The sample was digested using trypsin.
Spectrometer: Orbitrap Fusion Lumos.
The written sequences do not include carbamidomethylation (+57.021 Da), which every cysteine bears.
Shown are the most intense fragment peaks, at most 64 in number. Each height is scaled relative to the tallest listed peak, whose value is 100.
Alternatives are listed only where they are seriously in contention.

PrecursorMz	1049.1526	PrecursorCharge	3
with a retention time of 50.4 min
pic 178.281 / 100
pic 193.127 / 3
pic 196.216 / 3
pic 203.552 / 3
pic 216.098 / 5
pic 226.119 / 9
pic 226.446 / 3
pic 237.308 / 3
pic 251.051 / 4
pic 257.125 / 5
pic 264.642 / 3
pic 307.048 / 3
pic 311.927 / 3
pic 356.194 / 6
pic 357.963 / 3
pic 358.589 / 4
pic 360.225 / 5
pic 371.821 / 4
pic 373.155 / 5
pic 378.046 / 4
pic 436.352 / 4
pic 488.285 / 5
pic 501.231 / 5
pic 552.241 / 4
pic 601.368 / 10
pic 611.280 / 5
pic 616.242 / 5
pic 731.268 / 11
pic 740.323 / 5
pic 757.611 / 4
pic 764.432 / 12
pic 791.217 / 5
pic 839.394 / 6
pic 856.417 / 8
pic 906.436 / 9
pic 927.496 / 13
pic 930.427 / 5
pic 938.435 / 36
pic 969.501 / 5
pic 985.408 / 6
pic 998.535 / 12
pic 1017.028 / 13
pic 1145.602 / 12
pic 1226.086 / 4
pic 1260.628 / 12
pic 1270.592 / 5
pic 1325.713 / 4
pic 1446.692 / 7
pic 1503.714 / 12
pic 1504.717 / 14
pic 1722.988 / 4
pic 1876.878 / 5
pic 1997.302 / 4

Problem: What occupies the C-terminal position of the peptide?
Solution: K = lysine.

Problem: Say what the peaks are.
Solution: y3+ +NVK = 360.225; y4+ +Q = 488.285; y5+ +L = 601.368; y6+ +Y = 764.432; y7+ +Y = 927.496; y8+ +A = 998.535; y9+ +F = 1145.602; y10+ +D = 1260.628; y12+ +GE = 1446.692; y13+ +G = 1503.714; y16++ +PQM[Oxidation] = 938.435; b2+ +NT = 216.098; b5+ +EGV = 501.231; b8+ +QQV = 856.417; b9+ +I = 969.501; b12+ +DGE = 1270.592; y16-CH4SO++ = 906.436; b6-H2O+ = 611.280; b7-NH3+ = 740.323; b8-NH3+ = 839.394; int. VQQ = 356.194; int. PQM[Oxidation] = 373.155; int. PQM[Oxidation]GGE = 616.242; y13+ isotope = 1504.717

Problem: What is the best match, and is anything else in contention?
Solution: NTEGVQQVIDGEPQM[Oxidation]GGEDFAYYLQNVK
Conf.: 99%

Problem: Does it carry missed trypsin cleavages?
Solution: Missed cleavages: none.

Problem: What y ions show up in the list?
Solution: y3, y4, y5, y6, y7, y8, y9, y10, y12, y13 and y16.

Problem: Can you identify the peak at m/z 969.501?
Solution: The ion b9+ accounts for m/z 969.501: the first 9 residues (NTEGVQQVI), charge 1+.